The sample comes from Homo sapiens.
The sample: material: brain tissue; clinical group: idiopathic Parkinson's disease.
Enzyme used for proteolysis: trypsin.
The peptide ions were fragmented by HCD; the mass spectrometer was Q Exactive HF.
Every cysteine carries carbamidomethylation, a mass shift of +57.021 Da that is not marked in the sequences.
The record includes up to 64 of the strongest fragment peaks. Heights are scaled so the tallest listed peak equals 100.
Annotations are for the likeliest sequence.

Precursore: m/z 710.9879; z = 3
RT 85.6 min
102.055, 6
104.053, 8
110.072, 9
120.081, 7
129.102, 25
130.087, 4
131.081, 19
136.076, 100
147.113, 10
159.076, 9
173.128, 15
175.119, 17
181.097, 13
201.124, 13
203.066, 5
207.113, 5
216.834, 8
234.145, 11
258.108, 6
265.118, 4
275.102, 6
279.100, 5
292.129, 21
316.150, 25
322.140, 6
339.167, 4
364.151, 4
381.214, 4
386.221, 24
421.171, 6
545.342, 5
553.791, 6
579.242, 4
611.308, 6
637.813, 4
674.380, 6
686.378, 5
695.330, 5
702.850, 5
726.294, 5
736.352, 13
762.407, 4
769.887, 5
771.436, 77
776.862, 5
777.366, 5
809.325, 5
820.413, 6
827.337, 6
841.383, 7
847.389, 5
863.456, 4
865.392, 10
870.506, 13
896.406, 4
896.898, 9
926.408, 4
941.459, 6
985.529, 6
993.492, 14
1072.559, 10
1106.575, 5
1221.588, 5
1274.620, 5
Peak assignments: 102.06: imm. E, 131.08: a2, 136.08: imm. Y, 159.08: b2, 175.12: y1, 203.07: int. DS, 258.11: int. QE, 279.10: int. YD, 292.13: int. YQ, 322.14: b3, 386.22: y6++, 421.17: int. YQE, 545.34: y4, 579.24: b5, 637.81: y11++, 674.38: y5, 695.33: y12++, 771.44: y6, 776.86: y13++, 777.37: y13++ iso1, 841.38: y14++, 870.51: y7, 896.41: y15-H2O++, 896.90: y15-NH3++, 985.53: y8, 1072.56: y9, 1274.62: y11
Proposed peptide: SAYQEYDSDSDVPEELKR, 0.99
Modified residues: none | Calculated monoisotopic mass: 2129.9389 Da | Matched intensity: 57% | Bond coverage: 13 of 17 | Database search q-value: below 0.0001 | Protein: Syndetin (VPS50, Q96JG6) | Neutral mass: 2129.942 Da | Order taken from the database: S1-A2, S8-D9, E15-K17
Probably mixed in: SLDIKEPEEFSK, charge 2, m/z 711.36; its peaks: 147.11: y1, 201.12: b2, 234.15: y2, 316.15: b3, 381.21: y3, 736.35: y6, 865.39: y7, 993.49: y8, 1106.58: y9